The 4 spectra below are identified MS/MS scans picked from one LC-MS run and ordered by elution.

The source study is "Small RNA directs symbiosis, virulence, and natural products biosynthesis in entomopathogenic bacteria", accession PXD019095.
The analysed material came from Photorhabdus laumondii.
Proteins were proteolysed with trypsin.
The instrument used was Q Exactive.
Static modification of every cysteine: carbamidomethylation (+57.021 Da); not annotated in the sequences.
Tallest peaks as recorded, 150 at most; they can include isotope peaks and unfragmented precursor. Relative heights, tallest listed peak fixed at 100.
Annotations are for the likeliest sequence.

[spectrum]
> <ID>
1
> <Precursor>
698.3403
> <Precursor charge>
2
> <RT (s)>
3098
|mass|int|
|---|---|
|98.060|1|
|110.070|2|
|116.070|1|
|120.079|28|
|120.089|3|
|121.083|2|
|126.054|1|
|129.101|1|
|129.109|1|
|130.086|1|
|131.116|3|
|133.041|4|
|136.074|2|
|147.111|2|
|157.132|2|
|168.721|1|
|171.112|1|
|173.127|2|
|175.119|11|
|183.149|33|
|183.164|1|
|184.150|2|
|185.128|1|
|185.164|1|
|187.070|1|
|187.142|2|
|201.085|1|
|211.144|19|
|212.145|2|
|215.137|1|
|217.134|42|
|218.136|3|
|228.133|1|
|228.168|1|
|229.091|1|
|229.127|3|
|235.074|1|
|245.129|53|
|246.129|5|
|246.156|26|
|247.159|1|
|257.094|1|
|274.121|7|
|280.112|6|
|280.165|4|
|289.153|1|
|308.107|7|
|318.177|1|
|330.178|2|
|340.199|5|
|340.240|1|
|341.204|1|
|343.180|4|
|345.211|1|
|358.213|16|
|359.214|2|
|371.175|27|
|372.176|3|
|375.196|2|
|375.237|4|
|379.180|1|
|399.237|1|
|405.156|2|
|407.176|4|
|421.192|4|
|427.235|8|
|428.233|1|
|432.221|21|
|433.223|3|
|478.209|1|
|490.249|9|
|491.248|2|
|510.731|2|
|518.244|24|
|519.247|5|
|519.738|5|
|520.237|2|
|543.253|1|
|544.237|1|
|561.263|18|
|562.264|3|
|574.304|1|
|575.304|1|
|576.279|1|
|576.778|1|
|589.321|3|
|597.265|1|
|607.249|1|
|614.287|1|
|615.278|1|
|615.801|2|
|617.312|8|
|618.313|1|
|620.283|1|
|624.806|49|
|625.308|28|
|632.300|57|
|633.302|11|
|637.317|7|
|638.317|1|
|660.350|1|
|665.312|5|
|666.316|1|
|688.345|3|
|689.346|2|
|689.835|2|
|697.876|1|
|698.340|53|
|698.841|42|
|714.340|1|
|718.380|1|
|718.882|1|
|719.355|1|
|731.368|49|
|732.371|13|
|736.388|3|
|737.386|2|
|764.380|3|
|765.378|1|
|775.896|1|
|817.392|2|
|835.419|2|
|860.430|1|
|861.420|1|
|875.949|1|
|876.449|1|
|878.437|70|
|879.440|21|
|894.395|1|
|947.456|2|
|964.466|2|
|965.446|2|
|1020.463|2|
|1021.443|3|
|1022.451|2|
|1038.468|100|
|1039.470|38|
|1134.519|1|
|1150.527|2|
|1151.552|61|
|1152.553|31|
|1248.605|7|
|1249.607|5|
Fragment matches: 175.119 y1, 246.156 y2, 375.196 y3, 432.221 y4, 561.263 y5, 632.300 y6, 731.368 y7, 878.437 y8, 1038.468 y9, 519.738 y9 2+, 1151.552 y10, 576.279 y10 2+, 1248.605 y11, 624.806 y11 2+, 245.129 b2, 358.213 b3, 518.244 b4, 665.312 b5, 764.380 b6, 835.419 b7, 964.466 b8, 1150.527 b10, 229.127 y2-NH3, 543.253 y5-H2O, 544.237 y5-NH3, 614.287 y6-H2O, 615.278 y6-NH3, 714.340 y7-NH3, 860.430 y8-H2O, 1020.463 y9-H2O, 510.731 y9-H2O 2+, 1134.519 y10-NH3, 615.801 y11-H2O 2+, 340.199 b3-H2O, 217.134 a2, 490.249 a4, 637.317 a5, 736.388 a6, 698.340 precursor 2+, 171.112 internal-VA, 183.149 internal-PL-CO, 187.070 internal-EG, 201.085 internal-AE, 211.144 internal-PL, 246.129 internal-LC-CO, 274.121 internal-LC, 280.112 internal-CF-CO, 308.107 internal-CF, 318.177 internal-FVA, 371.175 internal-PLC, 407.176 internal-CFV, 421.192 internal-LCF, 478.209 internal-CFVA, 617.312 internal-PLCFV, 688.345 internal-PLCFVA, 120.079 immonium F, 133.041 immonium C(cam), 121.083 immonium F M+1, 184.150 internal-PL-CO M+1, 212.145 internal-PL M+1, 218.136 a2 M+1, 247.159 y2 M+1, 341.204 b3-H2O M+1, 359.214 b3 M+1, 372.176 internal-PLC M+1, 433.223 y4 M+1, 491.248 a4 M+1, 519.247 b4 M+1, 520.237 y9 2+ M+1, 562.264 y5 M+1, 576.778 y10 2+ M+1, 618.313 internal-PLCFV M+1, 625.308 y11 2+ M+1, 633.302 y6 M+1, 638.317 a5 M+1, 666.316 b5 M+1, 689.346 internal-PLCFVA M+1, 698.841 precursor 2+ M+1, 732.371 y7 M+1, 737.386 a6 M+1, 765.378 b6 M+1, 861.420 y8-H2O M+1, 879.440 y8 M+1, 1039.470 y9 M+1, 1152.553 y10 M+1, 1249.607 y11 M+1
Peptide: FPLCFVAEGEAR
Chance of being right: 0.99

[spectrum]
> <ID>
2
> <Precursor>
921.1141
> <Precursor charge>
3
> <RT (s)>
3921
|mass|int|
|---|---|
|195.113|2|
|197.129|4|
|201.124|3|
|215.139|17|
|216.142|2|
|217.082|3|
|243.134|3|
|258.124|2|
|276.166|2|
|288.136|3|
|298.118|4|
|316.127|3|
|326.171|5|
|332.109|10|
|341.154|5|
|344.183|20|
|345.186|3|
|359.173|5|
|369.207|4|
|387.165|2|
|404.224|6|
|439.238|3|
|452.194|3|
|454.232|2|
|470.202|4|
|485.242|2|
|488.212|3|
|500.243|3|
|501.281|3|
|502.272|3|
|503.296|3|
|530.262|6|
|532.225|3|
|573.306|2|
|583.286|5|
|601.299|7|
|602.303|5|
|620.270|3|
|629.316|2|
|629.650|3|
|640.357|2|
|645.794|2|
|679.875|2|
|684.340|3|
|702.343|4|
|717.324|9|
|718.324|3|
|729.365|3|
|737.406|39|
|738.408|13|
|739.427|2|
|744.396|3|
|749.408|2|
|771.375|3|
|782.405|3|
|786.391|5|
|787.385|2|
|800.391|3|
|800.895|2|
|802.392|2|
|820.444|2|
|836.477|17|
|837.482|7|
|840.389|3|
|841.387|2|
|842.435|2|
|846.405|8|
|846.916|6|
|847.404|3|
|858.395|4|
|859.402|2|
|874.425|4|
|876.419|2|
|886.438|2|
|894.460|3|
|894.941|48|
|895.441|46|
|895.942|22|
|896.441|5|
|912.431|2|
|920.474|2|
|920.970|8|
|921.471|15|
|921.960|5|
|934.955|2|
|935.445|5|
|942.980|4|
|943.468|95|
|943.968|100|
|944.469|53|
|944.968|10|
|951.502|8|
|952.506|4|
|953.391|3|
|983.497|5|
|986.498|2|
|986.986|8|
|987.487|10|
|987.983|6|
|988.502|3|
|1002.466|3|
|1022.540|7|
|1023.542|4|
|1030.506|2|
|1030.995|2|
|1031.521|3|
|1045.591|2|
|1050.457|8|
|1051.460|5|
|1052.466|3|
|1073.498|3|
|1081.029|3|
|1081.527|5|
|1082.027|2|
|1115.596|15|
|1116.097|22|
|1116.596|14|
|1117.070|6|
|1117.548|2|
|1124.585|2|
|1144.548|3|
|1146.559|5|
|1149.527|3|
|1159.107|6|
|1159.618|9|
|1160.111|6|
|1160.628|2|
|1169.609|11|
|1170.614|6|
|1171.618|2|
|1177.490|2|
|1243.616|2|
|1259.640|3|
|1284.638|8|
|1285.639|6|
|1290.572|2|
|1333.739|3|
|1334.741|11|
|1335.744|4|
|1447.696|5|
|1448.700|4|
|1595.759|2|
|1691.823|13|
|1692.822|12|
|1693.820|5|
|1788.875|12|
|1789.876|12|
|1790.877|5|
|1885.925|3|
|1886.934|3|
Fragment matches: 276.166 y2, 404.224 y3, 503.296 y4, 640.357 y5, 737.406 y6, 369.207 y6 2+, 836.477 y7, 951.502 y8, 1022.540 y9, 1169.609 y10, 1284.638 y11, 1447.696 y12, 1691.823 y14, 1788.875 y15, 894.941 y15 2+, 1885.925 y16, 943.468 y16 2+, 986.986 y17 2+, 1030.506 y18 2+, 1081.029 y19 2+, 215.139 b2, 344.183 b3, 530.262 b4, 601.299 b5, 702.343 b6, 876.419 b8, 197.129 b2-H2O, 326.171 b3-H2O, 583.286 b5-H2O, 684.340 b6-H2O, 771.375 b7-H2O, 858.395 b8-H2O, 502.272 a4, 573.306 a5, 195.113 internal-PP, 243.134 internal-LE, 258.124 internal-WA, 288.136 internal-EW-CO, 298.118 internal-EW-H2O, 316.127 internal-EW, 359.173 internal-WAT, 387.165 internal-EWA, 439.238 internal-PPPF, 488.212 internal-EWAT, 602.303 internal-PPPFY, 620.270 internal-PPFYN[Deamidated], 717.324 internal-PPPFYN[Deamidated], 216.142 b2 M+1, 345.186 b3 M+1, 718.324 internal-PPPFYN[Deamidated] M+1, 738.408 y6 M+1, 837.482 y7 M+1, 859.402 b8-H2O M+1, 895.441 y15 2+ M+1, 895.942 y15 2+ M+2, 896.441 y15 2+ M+3, 943.968 y16 2+ M+1, 944.469 y16 2+ M+2, 944.968 y16 2+ M+3, 952.506 y8 M+1, 987.487 y17 2+ M+1, 987.983 y17 2+ M+2, 1023.542 y9 M+1, 1030.995 y18 2+ M+1, 1081.527 y19 2+ M+1, 1082.027 y19 2+ M+2, 1170.614 y10 M+1, 1171.618 y10 M+2, 1285.639 y11 M+1, 1448.700 y12 M+1, 1692.822 y14 M+1, 1693.820 y14 M+2, 1789.876 y15 M+1, 1790.877 y15 M+2, 1886.934 y16 M+1
Peptide: TLEWATSSPPPFYN[Deamidated]FADVPHVQTR
Chance of being right: 0.99

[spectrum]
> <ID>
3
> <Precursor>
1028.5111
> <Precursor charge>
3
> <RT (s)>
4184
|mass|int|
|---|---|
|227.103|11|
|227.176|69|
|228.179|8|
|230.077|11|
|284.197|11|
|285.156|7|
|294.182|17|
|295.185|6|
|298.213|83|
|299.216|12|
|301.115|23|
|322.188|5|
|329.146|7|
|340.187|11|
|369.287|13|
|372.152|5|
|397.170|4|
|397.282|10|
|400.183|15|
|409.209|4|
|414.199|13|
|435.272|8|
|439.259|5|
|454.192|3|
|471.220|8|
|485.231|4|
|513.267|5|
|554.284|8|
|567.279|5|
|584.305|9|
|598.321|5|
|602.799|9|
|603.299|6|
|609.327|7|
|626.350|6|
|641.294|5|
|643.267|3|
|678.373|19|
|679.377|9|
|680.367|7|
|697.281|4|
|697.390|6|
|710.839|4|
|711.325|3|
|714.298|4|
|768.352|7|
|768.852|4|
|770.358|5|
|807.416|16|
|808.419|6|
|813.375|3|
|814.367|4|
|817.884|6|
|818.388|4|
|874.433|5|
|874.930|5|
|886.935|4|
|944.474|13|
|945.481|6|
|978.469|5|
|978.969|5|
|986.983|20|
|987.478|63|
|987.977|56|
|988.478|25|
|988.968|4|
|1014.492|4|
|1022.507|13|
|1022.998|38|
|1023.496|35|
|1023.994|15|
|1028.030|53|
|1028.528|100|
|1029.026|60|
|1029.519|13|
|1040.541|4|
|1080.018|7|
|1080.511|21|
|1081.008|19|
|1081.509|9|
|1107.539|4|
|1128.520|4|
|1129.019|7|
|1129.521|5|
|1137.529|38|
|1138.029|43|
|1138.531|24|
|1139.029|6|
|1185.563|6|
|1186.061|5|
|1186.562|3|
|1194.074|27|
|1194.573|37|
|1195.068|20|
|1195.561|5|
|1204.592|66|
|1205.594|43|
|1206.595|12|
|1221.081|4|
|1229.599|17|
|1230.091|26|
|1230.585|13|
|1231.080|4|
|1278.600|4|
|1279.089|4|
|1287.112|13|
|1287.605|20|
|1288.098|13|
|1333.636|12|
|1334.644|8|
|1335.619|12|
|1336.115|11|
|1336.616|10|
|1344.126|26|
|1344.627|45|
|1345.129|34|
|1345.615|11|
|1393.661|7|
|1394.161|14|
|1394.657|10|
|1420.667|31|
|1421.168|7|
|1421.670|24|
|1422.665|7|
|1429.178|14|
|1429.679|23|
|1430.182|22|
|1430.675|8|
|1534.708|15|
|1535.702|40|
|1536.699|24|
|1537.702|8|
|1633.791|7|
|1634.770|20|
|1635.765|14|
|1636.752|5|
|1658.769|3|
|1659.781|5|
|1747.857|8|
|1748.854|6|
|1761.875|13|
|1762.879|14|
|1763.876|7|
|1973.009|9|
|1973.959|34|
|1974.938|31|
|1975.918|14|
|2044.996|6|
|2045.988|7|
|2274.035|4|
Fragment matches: 322.188 y2, 435.272 y3, 678.373 y5, 807.416 y6, 944.474 y7, 1107.539 y8, 1204.592 y9, 602.799 y9 2+, 1333.636 y10, 1420.667 y11, 710.839 y11 2+, 1535.702 y12, 768.352 y12 2+, 1634.770 y13, 817.884 y13 2+, 1747.857 y14, 874.433 y14 2+, 1973.959 y16, 987.478 y16 2+, 2044.996 y17, 1022.998 y17 2+, 1080.511 y18 2+, 2274.035 y19, 1137.529 y19 2+, 1194.074 y20 2+, 1229.599 y21 2+, 1287.112 y22 2+, 1344.126 y23 2+, 1393.661 y24 2+, 1429.178 y25 2+, 227.176 b2, 298.213 b3, 397.282 b4, 626.350 b6, 697.390 b7, 978.469 y16-H2O 2+, 1014.492 y17-NH3 2+, 1128.520 y19-H2O 2+, 1129.019 y19-NH3 2+, 1185.563 y20-NH3 2+, 1221.081 y21-NH3 2+, 1278.600 y22-NH3 2+, 1335.619 y23-NH3 2+, 609.327 b6-NH3, 680.367 b7-NH3, 369.287 a4, 1022.507 precursor-H2O 3+, 227.103 internal-PE, 230.077 internal-ND, 284.197 internal-IAV, 285.156 internal-AVN, 301.115 internal-NDA, 329.146 internal-VND, 340.187 internal-PEL, 400.183 internal-AVND, 414.199 internal-NDAL, 439.259 internal-PELV, 554.284 internal-PELVN[Deamidated], 228.179 b2 M+1, 299.216 b3 M+1, 603.299 y9 2+ M+1, 679.377 y5 M+1, 768.852 y12 2+ M+1, 808.419 y6 M+1, 818.388 y13 2+ M+1, 874.930 y14 2+ M+1, 945.481 y7 M+1, 978.969 y16-H2O 2+ M+1, 987.977 y16 2+ M+1, 988.478 y16 2+ M+2, 988.968 y16 2+ M+3, 1023.496 y17 2+ M+1, 1023.994 y17 2+ M+2, 1081.008 y18 2+ M+1, 1081.509 y18 2+ M+2, 1129.521 y19-NH3 2+ M+1, 1138.029 y19 2+ M+1, 1138.531 y19 2+ M+2, 1139.029 y19 2+ M+3, 1186.061 y20-NH3 2+ M+1, 1186.562 y20-NH3 2+ M+2, 1194.573 y20 2+ M+1, 1195.068 y20 2+ M+2, 1195.561 y20 2+ M+3, 1205.594 y9 M+1, 1206.595 y9 M+2, 1230.091 y21 2+ M+1, 1230.585 y21 2+ M+2, 1231.080 y21 2+ M+3, 1279.089 y22-NH3 2+ M+1, 1287.605 y22 2+ M+1, 1288.098 y22 2+ M+2, 1334.644 y10 M+1, 1336.115 y23-NH3 2+ M+1, 1336.616 y23-NH3 2+ M+2, 1344.627 y23 2+ M+1, 1345.129 y23 2+ M+2, 1345.615 y23 2+ M+3, 1394.161 y24 2+ M+1, 1394.657 y24 2+ M+2, 1421.670 y11 M+1, 1422.665 y11 M+2, 1429.679 y25 2+ M+1, 1430.182 y25 2+ M+2, 1430.675 y25 2+ M+3, 1536.699 y12 M+1, 1537.702 y12 M+2, 1635.765 y13 M+1, 1636.752 y13 M+2, 1748.854 y14 M+1, 1974.938 y16 M+1, 1975.918 y16 M+2, 2045.988 y17 M+1
Peptide: IIAVNDALNDAPELVN[Deamidated]SEPYHEGWLFR
Chance of being right: 0.90

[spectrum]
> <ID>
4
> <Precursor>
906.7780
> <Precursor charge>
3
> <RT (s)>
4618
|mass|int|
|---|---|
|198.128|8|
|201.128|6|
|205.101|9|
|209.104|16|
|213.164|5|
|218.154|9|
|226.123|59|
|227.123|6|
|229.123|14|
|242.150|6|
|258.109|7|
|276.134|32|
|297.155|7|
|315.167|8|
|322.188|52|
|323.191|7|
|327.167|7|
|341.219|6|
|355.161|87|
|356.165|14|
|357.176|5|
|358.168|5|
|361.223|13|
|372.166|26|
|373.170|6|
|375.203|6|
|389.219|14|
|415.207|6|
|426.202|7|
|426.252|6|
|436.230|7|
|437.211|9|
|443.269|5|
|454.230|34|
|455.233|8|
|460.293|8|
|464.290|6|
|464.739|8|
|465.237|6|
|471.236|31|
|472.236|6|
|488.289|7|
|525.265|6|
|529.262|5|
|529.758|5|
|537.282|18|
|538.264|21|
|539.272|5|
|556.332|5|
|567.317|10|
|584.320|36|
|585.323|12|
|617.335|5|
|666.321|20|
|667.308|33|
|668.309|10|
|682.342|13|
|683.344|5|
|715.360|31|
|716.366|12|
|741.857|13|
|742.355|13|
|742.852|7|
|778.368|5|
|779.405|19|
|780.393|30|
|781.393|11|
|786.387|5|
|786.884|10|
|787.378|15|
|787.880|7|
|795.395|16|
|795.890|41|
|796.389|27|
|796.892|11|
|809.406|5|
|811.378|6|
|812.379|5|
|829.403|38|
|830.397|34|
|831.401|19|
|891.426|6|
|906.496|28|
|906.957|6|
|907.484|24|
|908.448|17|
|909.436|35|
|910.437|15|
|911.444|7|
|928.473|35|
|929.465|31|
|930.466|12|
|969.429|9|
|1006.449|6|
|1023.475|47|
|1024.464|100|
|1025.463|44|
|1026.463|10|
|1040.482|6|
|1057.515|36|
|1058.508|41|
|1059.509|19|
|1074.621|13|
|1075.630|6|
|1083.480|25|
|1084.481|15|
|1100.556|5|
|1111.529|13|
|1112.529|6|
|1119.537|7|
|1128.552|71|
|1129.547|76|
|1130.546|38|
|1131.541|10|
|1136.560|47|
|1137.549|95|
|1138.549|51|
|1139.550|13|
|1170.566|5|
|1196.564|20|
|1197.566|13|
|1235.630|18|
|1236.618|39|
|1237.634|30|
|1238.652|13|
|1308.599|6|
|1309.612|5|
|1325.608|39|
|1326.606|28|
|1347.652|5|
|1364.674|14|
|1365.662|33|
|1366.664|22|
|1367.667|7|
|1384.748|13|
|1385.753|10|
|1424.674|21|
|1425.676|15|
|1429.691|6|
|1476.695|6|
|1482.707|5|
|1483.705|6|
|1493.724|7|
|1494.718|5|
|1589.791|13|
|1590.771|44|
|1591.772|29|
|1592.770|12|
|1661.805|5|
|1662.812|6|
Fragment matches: 322.188 y2, 437.211 y3, 538.264 y4, 667.308 y5, 780.393 y6, 909.436 y7, 1024.464 y8, 1137.549 y9, 1236.618 y10, 1365.662 y11, 1493.724 y12, 1590.771 y13, 795.890 y13 2+, 1661.805 y14, 209.104 b2, 372.166 b3, 471.236 b4, 584.320 b5, 715.360 b6, 829.403 b7, 415.207 b7 2+, 928.473 b8, 464.739 b8 2+, 1057.515 b9, 529.262 b9 2+, 1128.552 b10, 1482.707 b13, 741.857 b13 2+, 891.426 y7-H2O, 1006.449 y8-H2O, 1119.537 y9-H2O, 1347.652 y11-H2O, 1476.695 y12-NH3, 786.884 y13-H2O 2+, 787.378 y13-NH3 2+, 1040.482 b9-NH3, 1111.529 b10-NH3, 556.332 a5, 1100.556 a10, 198.128 internal-PQ-CO, 201.128 internal-VE-CO, 213.164 internal-VL, 226.123 internal-PQ, 229.123 internal-VE, 258.109 internal-QE, 297.155 internal-APQ, 355.161 internal-PQE, 357.176 internal-QEV, 358.168 internal-IDE, 426.202 internal-EAPQ, 454.230 internal-PQEV, 567.317 internal-PQEVI, 682.342 internal-PQEVID, 227.123 internal-PQ M+1, 323.191 y2 M+1, 356.165 internal-PQE M+1, 373.170 b3 M+1, 455.233 internal-PQEV M+1, 465.237 b8 2+ M+1, 472.236 b4 M+1, 529.758 b9 2+ M+1, 539.272 y4 M+1, 585.323 b5 M+1, 668.309 y5 M+1, 683.344 internal-PQEVID M+1, 716.366 b6 M+1, 742.355 b13 2+ M+1, 742.852 b13 2+ M+2, 781.393 y6 M+1, 787.880 y13-NH3 2+ M+1, 796.389 y13 2+ M+1, 796.892 y13 2+ M+2, 830.397 b7 M+1, 831.401 b7 M+2, 910.437 y7 M+1, 911.444 y7 M+2, 929.465 b8 M+1, 930.466 b8 M+2, 1025.463 y8 M+1, 1026.463 y8 M+2, 1058.508 b9 M+1, 1059.509 b9 M+2, 1112.529 b10-NH3 M+1, 1129.547 b10 M+1, 1130.546 b10 M+2, 1131.541 b10 M+3, 1138.549 y9 M+1, 1139.550 y9 M+2, 1237.634 y10 M+1, 1238.652 y10 M+2, 1366.664 y11 M+1, 1367.667 y11 M+2, 1483.705 b13 M+1, 1494.718 y12 M+1, 1591.772 y13 M+1, 1592.770 y13 M+2, 1662.812 y14 M+1
Peptide: AHYVLMNVEAPQEVIDELETN[Deamidated]FR
Chance of being right: 0.85
Alternatives: AHYVLMNVEAPQ[Deamidated]EVIDELETNFR (prob. 0.05)
The site of the modification is ambiguous.